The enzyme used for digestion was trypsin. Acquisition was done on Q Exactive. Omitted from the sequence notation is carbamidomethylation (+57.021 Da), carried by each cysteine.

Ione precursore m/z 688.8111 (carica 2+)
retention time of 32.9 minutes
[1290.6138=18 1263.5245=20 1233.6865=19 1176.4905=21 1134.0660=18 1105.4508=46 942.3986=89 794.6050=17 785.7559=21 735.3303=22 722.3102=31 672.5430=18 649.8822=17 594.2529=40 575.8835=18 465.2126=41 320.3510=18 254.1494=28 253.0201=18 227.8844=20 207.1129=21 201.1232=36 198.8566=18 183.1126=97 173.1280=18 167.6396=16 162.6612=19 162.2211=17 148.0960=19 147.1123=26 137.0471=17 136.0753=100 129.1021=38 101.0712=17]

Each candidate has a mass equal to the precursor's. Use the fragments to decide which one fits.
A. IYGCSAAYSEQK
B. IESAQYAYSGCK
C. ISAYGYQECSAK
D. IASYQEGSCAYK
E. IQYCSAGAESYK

ISAYGYQECSAK, candidate C. Count the b and y ions that match: 2 for A, 2 for B, 9 for C, 4 for D and 2 for E.

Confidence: firm, 99%
Explained peaks:
- 136.0753: Y immonium
- 183.1126: b2-H2O
- 942.3986: y8
- 1105.4508: y9
- 465.2126: y4
- 594.2529: y5
- 129.1021: y1-H2O
- 201.1232: b2
- 722.3102: y6
- 254.1494: b3-H2O
- 147.1123: y1
- 1176.4905: y10
- 1263.5245: y11
- 173.1280: a2
- 101.0712: Q immonium